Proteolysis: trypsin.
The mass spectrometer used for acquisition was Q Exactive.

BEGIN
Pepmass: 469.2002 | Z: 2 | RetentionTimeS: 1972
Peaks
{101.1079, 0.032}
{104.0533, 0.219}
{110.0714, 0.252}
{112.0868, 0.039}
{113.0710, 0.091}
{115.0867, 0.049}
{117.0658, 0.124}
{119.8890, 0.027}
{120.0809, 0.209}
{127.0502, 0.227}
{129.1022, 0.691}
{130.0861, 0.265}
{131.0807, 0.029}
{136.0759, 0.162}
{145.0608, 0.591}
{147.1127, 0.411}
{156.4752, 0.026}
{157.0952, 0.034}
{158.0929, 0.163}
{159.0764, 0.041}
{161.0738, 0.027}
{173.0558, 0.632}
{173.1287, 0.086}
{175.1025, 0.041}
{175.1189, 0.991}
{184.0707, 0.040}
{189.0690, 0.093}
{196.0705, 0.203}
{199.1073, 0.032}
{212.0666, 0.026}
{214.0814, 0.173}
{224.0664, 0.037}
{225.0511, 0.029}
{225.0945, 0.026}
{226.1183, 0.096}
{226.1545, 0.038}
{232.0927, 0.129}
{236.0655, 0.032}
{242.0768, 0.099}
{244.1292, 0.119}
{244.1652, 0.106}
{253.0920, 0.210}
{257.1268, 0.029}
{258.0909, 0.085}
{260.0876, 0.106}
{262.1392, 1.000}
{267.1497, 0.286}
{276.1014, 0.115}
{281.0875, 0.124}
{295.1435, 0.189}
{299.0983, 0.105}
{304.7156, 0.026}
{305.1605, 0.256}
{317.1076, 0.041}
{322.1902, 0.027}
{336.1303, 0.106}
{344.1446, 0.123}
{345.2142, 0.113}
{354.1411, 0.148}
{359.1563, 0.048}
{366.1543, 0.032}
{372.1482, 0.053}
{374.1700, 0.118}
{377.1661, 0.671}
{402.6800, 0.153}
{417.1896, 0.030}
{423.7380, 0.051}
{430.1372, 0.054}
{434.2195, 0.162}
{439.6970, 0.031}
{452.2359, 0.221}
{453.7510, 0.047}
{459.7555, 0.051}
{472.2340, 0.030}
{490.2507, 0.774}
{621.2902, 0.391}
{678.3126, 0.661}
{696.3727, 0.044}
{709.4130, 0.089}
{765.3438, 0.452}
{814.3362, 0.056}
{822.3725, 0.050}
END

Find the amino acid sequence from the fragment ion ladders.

The 2+ precursor ion, m/z 469.2002, has neutral mass 936.386 Da.

y series, C-terminal residue first, counted from water plus a proton (19.018):
y1 147.1127: +128.0949 = K
y2 262.1392: +115.0265 = D
y3 377.1661: +115.0269 = D
y4 490.2507: +113.0846 = L/I
y5 621.2902: +131.0395 = M
y6 678.3126: +57.0224 = G
y7 765.3438: +87.0312 = S
y8 822.3725: +57.0287 = G
MH+ minus the last y ion: 115.02 = D

Beginning at a proton (1.007), read the b ions from the N-terminus:
b2 173.0558: +172.0485 = perhaps D + G (order unknown)
b3 260.0876: +87.0318 = S
b4 317.1076: +57.0200 = G

The spectrum matches DGSGMIDDK, whose calculated mass is 936.386 Da. Caveat: nothing in these steps tells L from I.

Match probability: 99%
Ions assigned: {"147.1127": "y1", "262.1392": "y2", "377.1661": "y3", "490.2507": "y4", "621.2902": "y5", "678.3126": "y6", "765.3438": "y7", "822.3725": "y8", "173.0558": "b2", "260.0876": "b3", "317.1076": "b4", "129.1022": "y1-H2O", "130.0861": "y1-NH3", "244.1292": "y2-H2O", "359.1563": "y3-H2O", "374.1700": "y7-H2O^2+", "402.6800": "y8-H2O^2+", "242.0768": "b3-H2O", "299.0983": "b4-H2O", "430.1372": "b5-H2O", "145.0608": "a2", "232.0927": "a3", "161.0738": "internal-GM-CO", "189.0690": "internal-GM", "258.0909": "internal-SGM-H2O", "276.1014": "internal-SGM", "344.1446": "internal-IDD", "101.1079": "imm. K", "104.0533": "imm. M"}